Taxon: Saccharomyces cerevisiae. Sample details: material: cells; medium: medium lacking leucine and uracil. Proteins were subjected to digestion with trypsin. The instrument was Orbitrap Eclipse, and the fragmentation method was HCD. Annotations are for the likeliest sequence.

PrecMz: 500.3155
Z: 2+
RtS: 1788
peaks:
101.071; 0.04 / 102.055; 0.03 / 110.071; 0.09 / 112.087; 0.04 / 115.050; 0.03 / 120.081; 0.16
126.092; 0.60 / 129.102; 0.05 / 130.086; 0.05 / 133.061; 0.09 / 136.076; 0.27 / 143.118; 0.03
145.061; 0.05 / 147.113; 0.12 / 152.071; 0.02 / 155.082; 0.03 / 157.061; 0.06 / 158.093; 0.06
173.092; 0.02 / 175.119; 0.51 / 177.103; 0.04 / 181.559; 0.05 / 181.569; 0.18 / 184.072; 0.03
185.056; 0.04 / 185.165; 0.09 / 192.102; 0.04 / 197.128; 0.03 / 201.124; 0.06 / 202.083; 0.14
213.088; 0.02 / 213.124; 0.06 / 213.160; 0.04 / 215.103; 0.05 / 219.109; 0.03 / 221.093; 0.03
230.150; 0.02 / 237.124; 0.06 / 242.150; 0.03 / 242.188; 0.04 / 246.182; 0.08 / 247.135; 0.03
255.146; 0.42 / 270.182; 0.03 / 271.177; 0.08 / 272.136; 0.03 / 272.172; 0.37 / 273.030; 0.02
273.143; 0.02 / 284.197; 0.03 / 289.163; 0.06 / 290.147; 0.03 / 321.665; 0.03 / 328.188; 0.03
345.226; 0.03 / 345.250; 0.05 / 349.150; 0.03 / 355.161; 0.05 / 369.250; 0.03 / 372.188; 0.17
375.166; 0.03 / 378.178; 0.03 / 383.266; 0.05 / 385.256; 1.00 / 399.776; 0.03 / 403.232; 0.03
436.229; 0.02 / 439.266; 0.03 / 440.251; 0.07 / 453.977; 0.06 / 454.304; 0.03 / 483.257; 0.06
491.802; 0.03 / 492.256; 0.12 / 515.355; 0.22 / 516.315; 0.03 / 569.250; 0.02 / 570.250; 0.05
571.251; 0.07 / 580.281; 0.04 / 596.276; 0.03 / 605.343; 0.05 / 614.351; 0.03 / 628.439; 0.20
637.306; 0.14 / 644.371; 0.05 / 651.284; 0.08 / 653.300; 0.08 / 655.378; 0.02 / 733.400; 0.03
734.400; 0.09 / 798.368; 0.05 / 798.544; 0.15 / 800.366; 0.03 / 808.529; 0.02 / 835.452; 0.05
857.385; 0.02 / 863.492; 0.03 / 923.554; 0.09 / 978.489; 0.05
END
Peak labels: y1 +K (147.11); y2 +V (246.18); y3 +V (345.25); y4 +K(+42.01) (515.36); y5 +I (628.44); y6 +K(+42.01) (798.54); y6^2+ (399.78); b2 +SN (202.08); b3 +K(+42.01) (372.19); b5 +IK(+42.01) (655.38); y1-18 (129.10); y1-17 (130.09); b2-18 (184.07); b2-17 (185.06); b3-17 (355.16); precursor-17^2+ (491.80); immonium K(ac)-17 (126.09); immonium K(ac) (143.12)
Match: SNK(+42.01)IK(+42.01)VVK
ID confidence: 90%
Modifications: acetylation on K3 and acetylation on K5
Mass error: +4.0 ppm
Intensity explained: 25%
Cleavages seen: 6 of 7
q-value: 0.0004
Order not fixed by the main ion series: S1-N2